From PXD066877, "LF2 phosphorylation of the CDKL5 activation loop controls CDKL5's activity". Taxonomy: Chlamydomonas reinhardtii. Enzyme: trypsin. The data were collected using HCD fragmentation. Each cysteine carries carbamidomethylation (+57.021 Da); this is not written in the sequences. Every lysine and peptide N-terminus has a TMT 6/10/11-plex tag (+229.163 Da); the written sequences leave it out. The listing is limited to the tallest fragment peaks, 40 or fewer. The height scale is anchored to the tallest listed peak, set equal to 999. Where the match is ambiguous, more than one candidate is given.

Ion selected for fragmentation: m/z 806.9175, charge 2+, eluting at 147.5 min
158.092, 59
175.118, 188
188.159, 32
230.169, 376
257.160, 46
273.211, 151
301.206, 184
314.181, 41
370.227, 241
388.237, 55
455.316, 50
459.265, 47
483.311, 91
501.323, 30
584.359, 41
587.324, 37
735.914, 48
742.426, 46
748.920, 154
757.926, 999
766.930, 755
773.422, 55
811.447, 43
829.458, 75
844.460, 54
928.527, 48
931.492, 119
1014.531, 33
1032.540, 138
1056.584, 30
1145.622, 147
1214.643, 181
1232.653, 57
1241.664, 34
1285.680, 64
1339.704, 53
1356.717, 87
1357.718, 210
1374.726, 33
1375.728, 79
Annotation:
- 175.118: y1 +R
- 459.265: y5
- 587.324: y6 +Q
- 773.422: y8 +SV
- 844.460: y9 +A
- 931.492: y10 +S
- 1032.540: y11 +T
- 1145.622: y12 +L
- 301.206: b1 +A
- 158.092: y1-NH3
- 257.160: y2-NH3
- 314.181: y3-NH3
- 1014.531: y11-H2O
- 1214.643: y13-H3PO4
- 370.227: b2-H3PO4
- 483.311: b3-H3PO4
- 584.359: b4-H3PO4
- 742.426: b6-H3PO4
- 829.458: b7-H3PO4
- 928.527: b8-H3PO4
- 1056.584: b9-H3PO4
- 1241.664: b12-H3PO4
- 273.211: a1
- 757.926: parent-H3PO4(2+)
- 230.169: intact tag
Matches:
#1 AS[Phospho]LTSASVQGAGVR (confidence 0.95)
Modified residues: phosphorylation on S2; Molecular formula: C61[13C]4H115N19[15N]O25P; Theoretical neutral mass: 1611.8184 Da; Precursor mass error: +1.2 ppm; Intensity explained: 66%; Bond coverage: 9 of 13; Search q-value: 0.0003; From protein: Uncharacterized protein (CHLRE_15g636600v5, A0A2K3CWI5); Location: 2566-2579; Species: Chlamydomonas reinhardtii; Residues the ladder does not order: S7-V8, G10-V13